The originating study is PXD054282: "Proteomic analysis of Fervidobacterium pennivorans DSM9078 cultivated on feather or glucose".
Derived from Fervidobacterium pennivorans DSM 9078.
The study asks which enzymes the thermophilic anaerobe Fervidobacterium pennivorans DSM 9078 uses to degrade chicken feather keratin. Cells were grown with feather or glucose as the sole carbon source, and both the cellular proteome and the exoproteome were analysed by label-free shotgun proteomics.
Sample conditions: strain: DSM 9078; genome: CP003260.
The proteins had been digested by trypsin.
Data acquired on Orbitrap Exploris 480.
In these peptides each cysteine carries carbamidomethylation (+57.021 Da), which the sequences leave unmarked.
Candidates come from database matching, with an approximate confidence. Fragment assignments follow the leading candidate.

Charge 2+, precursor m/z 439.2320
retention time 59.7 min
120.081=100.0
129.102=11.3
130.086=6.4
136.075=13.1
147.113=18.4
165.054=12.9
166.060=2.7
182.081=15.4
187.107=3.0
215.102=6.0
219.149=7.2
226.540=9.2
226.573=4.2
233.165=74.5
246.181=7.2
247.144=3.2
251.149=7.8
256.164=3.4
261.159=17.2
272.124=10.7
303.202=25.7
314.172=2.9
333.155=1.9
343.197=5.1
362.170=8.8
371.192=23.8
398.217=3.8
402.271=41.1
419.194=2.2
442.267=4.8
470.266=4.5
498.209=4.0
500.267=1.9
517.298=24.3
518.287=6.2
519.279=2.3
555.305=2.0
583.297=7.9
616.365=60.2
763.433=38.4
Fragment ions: -
Leading candidate: no peptide assigned
Measured neutral mass: 876.449 Da